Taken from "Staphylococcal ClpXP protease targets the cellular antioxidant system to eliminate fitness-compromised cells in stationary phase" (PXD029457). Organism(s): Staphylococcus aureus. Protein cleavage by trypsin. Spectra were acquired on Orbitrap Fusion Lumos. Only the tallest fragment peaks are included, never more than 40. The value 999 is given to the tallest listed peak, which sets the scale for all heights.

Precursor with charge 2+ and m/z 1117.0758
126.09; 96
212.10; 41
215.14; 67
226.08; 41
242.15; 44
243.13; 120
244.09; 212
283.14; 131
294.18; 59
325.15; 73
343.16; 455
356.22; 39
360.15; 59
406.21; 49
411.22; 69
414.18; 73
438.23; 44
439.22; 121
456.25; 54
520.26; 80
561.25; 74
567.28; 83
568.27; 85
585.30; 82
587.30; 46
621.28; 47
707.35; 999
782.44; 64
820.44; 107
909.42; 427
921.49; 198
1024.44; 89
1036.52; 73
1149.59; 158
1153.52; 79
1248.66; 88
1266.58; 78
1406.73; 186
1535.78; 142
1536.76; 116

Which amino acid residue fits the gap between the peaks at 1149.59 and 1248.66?
The gap equals 99.07 and corresponds to valine (V), which has a residue mass of 99.07.

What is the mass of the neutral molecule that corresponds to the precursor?
Multiplying (m/z − 1.00728) by 2 gives a neutral mass of 2232.137 Da.

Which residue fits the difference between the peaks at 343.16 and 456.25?
gap=113.09; residue=leucine or isoleucine (L/I); residue mass=113.08

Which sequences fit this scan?
QDVIELEGTVLDTLPNAMFK
Est. probability: 99%
Alternatives: n/a

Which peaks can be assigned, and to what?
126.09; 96 unassigned
212.10; 41 int PN
215.14; 67 int TL
226.08; 41 b2-H2O
242.15; 44 unassigned
243.13; 120 int IE
244.09; 212 b2
283.14; 131 int PNA
294.18; 59 y2
325.15; 73 b3-H2O
343.16; 455 b3
356.22; 39 int IEL
360.15; 59 unassigned
406.21; 49 unassigned
411.22; 69 unassigned
414.18; 73 int PNAM
438.23; 44 b4-H2O
439.22; 121 b4-NH3
456.25; 54 b4
520.26; 80 unassigned
561.25; 74 int PNAMF
567.28; 83 b5-H2O
568.27; 85 b5-NH3
585.30; 82 unassigned
587.30; 46 unassigned
621.28; 47 unassigned
707.35; 999 y6
782.44; 64 unassigned
820.44; 107 y7
909.42; 427 unassigned
921.49; 198 y8
1024.44; 89 unassigned
1036.52; 73 y9
1149.59; 158 y10
1153.52; 79 unassigned
1248.66; 88 y11
1266.58; 78 unassigned
1406.73; 186 y13
1535.78; 142 y14
1536.76; 116 unassigned

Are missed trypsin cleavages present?
There are none.